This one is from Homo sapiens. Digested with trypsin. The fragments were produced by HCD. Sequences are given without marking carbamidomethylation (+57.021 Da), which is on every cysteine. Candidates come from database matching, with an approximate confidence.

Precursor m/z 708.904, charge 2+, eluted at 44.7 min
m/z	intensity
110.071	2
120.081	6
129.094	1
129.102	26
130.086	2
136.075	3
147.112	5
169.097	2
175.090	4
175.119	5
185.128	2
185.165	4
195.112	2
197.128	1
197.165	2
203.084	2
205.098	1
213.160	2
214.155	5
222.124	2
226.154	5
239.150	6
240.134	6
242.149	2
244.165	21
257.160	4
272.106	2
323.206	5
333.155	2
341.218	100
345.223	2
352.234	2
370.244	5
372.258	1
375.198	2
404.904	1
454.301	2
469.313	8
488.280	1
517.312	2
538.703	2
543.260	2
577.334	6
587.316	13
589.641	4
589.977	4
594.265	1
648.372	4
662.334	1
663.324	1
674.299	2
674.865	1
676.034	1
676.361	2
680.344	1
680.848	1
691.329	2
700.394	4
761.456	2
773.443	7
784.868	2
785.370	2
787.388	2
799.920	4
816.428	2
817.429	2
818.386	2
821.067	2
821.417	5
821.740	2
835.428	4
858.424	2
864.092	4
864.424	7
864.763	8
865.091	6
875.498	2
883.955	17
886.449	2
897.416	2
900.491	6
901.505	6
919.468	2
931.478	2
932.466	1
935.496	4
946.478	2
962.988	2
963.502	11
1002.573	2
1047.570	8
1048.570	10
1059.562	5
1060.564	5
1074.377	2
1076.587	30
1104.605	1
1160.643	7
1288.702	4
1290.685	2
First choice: KQIFGQNFIPPK
Match confidence: confident, 99%
Mods: none
Elemental formula: C68H105N17O16
Bond coverage: 9 of 11
Protein match: Plasma membrane calcium-transporting ATPase 2 (ATP2B2, Q01814)
Position in protein: 79-90
Taxon: Homo sapiens
Peak assignments: y1 (147.112) | y2 (244.165) | y3 (341.218) | y4 (454.301) | y8 (900.491) | y10 (1160.643) | y11 (1288.702) | b2 (257.160) | b3 (370.244) | b4 (517.312) | b7 (816.428) | b8 (963.502) | b9 (1076.587) | y1-H2O (129.102) | y1-NH3 (130.086) | y2-H2O (226.154) | y3-H2O (323.206) | b2-H2O (239.150) | b2-NH3 (240.134) | b3-H2O (352.234) | b8-NH3 (946.478) | b9-NH3 (1059.562) | precursor-NH3++ (700.394) | internal-PP (195.112) | internal-FG (205.098) | internal-QI-CO (214.155) | internal-QI (242.149) | internal-FGQ (333.155) | imm(F) (120.081) | b7 iso1 (817.429) | b9-NH3 iso1 (1060.564)